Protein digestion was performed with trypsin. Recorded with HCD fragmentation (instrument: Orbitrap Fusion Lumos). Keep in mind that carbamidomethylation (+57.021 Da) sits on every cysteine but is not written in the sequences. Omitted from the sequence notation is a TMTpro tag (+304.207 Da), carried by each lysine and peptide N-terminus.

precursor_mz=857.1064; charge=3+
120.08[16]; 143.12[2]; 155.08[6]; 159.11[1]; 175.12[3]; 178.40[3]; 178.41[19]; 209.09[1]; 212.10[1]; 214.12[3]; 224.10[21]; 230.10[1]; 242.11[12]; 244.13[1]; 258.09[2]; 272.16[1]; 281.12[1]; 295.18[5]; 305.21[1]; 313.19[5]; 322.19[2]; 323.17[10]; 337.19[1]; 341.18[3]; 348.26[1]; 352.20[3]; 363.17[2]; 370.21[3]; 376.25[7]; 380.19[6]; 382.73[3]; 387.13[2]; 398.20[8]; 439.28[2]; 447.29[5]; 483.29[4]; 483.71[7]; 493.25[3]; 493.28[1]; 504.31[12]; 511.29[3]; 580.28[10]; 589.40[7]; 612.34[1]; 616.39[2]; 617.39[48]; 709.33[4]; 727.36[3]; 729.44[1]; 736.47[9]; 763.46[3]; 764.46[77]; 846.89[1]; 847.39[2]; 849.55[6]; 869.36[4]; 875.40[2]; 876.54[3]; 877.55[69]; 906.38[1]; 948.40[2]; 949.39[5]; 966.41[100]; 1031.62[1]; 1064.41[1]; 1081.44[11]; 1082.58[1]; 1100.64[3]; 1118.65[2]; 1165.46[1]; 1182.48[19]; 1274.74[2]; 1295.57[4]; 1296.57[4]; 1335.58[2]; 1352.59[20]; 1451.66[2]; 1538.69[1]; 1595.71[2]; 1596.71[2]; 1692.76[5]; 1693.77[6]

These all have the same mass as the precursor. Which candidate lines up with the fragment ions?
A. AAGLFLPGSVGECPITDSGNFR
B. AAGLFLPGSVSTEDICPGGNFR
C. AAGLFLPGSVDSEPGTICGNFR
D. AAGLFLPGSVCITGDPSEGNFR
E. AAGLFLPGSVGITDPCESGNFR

AAGLFLPGSVGITDPCESGNFR, candidate E.

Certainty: 99%
Ion assignments:
- 120.08: immonium F
- 155.08: int(PG)
- 175.12: y1
- 224.10: int(PGS-H2O)
- 230.10: int(PC-CO)
- 242.11: int(PGS)
- 244.13: int(GSV)
- 258.09: int(PC)
- 272.16: int(GIT)
- 305.21: whole tag
- 322.19: y2
- 341.18: int(PGSV)
- 348.26: a1
- 376.25: b1
- 387.13: int(PCE)
- 398.20: int(PGSVG)
- 447.29: b2
- 483.71: y8++
- 493.25: y4
- 504.31: b3
- 511.29: int(PGSVGI)
- 580.28: y5
- 589.40: a4
- 617.39: b4
- 709.33: y6
- 736.47: a5
- 764.46: b5
- 846.89: y16++
- 847.39: y16++ M+1
- 849.55: a6
- 869.36: y7
- 877.55: b6
- 948.40: y8-H2O
- 949.39: y8-NH3
- 966.41: y8
- 1031.62: b8
- 1064.41: y9-NH3
- 1081.44: y9
- 1100.64: b9-H2O
- 1118.65: b9
- 1165.46: y10-NH3
- 1182.48: y10
- 1274.74: b11
- 1295.57: y11
- 1296.57: y11 M+1
- 1352.59: y12
- 1451.66: y13
- 1538.69: y14
- 1595.71: y15
- 1596.71: y15 M+1
- 1692.76: y16
- 1693.77: y16 M+1